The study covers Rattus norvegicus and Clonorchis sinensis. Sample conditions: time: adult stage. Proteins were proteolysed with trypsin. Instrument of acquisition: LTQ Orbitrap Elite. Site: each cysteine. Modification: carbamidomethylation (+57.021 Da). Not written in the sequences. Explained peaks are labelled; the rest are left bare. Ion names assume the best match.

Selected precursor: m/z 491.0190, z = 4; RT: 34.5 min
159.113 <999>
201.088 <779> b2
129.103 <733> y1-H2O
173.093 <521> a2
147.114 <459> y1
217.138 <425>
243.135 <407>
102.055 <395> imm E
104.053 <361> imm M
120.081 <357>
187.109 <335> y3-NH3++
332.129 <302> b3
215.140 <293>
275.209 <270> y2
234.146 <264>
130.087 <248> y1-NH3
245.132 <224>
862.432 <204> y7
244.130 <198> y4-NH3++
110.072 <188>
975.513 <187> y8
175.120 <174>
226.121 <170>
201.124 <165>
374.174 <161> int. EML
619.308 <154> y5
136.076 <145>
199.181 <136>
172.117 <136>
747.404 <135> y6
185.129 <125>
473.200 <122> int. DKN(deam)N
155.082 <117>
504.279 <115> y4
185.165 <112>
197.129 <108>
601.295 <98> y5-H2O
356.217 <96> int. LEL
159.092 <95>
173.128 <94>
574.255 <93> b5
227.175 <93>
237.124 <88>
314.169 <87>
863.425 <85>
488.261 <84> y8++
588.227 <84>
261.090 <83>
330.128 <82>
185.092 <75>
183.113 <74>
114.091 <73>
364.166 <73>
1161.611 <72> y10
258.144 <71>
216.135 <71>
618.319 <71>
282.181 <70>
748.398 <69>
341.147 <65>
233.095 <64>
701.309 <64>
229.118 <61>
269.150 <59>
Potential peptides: {"AEMLELLSVLDKN(deam)NDKK": "95%", "AEMLELLSVLDKNN(deam)DKK": "5%"}
The fragments leave the site open.
PTMs: deamidation on N13
Formula: C84H145N21O30S
Precursor error: +14.4 ppm
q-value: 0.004
Measured neutral mass: 1960.047 Da